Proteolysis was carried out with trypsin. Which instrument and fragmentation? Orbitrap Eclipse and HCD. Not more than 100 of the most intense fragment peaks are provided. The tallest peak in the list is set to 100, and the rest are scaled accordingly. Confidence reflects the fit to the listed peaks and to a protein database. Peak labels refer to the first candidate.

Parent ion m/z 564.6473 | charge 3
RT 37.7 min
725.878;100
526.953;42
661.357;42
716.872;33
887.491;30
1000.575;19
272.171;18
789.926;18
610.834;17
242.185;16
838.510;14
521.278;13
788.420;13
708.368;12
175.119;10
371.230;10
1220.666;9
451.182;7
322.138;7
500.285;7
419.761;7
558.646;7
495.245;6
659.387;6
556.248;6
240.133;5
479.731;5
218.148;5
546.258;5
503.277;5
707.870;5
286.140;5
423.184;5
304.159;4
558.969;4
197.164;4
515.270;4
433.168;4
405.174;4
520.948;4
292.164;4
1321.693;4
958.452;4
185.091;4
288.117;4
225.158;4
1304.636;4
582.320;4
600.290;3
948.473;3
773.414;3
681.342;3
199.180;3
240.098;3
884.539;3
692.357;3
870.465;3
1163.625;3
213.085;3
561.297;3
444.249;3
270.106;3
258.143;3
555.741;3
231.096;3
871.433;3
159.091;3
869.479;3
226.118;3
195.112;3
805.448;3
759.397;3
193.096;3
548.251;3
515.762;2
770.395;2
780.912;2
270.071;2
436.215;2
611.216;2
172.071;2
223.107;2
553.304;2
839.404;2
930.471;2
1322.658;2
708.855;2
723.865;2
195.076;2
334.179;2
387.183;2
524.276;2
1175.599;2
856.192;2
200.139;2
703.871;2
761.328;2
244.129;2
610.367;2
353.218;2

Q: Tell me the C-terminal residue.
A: Residue: lysine (K).

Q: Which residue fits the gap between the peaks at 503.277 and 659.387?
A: The gap comes to 156.110. The residue that fits is arginine (R), residue mass 156.101.

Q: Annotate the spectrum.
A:
m/z 185.091: int. PS
m/z 200.139: y(2)-H2O
m/z 213.085: int. ET-H2O
m/z 218.148: y(2)
m/z 225.158: b(2)-NH3
m/z 231.096: int. ET
m/z 240.133: int. KE-H2O
m/z 242.185: b(2)
m/z 258.143: int. KE
m/z 270.106: int. ETG-H2O
m/z 286.140: int. PST
m/z 288.117: int. ETG
m/z 322.138: int. TGY
m/z 353.218: b(3)-H2O
m/z 371.230: b(3)
m/z 444.249: y(8)(2+)
m/z 451.182: int. ETGY
m/z 503.277: y(5)
m/z 526.953: y(14)(3+)
m/z 558.646: prec-H2O(3+)
m/z 558.969: prec-NH3(3+)
m/z 582.320: y(10)(2+)
m/z 610.834: y(11)(2+)
m/z 659.387: y(6)
m/z 661.357: y(12)(2+)
m/z 692.357: b(6)
m/z 716.872: y(13)-H2O(2+)
m/z 725.878: y(13)(2+)
m/z 773.414: b(14)(2+)
m/z 780.912: y(14)-H2O(2+)
m/z 788.420: y(7)
m/z 789.926: y(14)(2+)
m/z 805.448: b(7)
m/z 869.479: y(8)-H2O
m/z 870.465: y(8)-NH3
m/z 887.491: y(8)
m/z 1000.575: y(9)
m/z 1163.625: y(10)
m/z 1220.666: y(11)
m/z 1321.693: y(12)

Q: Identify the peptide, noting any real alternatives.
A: LKETGYIVERPSTAK 0.99